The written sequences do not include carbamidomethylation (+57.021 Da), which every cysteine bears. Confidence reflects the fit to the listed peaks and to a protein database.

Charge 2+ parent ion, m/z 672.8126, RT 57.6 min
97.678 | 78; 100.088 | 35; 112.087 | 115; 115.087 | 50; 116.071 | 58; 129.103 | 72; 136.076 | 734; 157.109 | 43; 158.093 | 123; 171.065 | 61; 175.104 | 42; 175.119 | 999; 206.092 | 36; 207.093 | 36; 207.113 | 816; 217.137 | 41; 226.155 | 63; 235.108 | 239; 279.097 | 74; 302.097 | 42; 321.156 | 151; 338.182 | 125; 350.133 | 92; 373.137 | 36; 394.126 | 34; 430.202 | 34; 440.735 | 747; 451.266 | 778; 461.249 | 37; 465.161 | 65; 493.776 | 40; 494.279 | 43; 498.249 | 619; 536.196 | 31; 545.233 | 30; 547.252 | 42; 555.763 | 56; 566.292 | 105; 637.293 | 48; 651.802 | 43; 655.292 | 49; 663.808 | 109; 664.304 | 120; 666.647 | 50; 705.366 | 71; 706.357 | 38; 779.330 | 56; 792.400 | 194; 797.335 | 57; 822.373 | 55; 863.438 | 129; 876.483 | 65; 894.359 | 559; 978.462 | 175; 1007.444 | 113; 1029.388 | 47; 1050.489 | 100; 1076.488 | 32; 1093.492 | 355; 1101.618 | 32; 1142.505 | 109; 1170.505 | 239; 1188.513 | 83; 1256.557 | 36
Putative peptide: AYDDASRDIYR - 99%
PTMs: none | Formula: C57H85N17O21 | Bond coverage: 9 of 10 | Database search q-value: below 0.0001 | Residues the ladder does not order: S6-R7
Peak labels: 112.09 imm(R-NH3); 136.08 imm(Y); 157.11 y1-H2O+; 158.09 y1-NH3+; 175.12 y1+; 207.11 a2+; 235.11 b2+; 279.10 internal YD; 302.10 internal DDA; 321.16 y2-NH3+; 338.18 y2+; 350.13 b3+; 394.13 internal YDD; 430.20 internal DASR; 440.74 y7++; 451.27 y3+; 465.16 b4+; 498.25 y8++; 536.20 b5+; 547.25 y9-NH3++; 555.76 y9++; 566.29 y4+; 637.29 y10++; 663.81 p-H2O++; 664.30 p-NH3++; 705.37 y5-NH3+; 779.33 b7+; 792.40 y6-NH3+; 863.44 y7-NH3+; 894.36 b8+; 978.46 y8-NH3+; 1007.44 b9+; 1093.49 y9-NH3+; 1142.51 a10+; 1170.51 b10+; 1256.56 y10-NH3+

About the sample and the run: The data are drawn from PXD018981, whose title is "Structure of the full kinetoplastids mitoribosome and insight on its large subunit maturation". The study covers Leishmania tarentolae and Trypanosoma cruzi cruzi. Digestion protease: trypsin. Spectra from Q Exactive, fragmentation method HCD.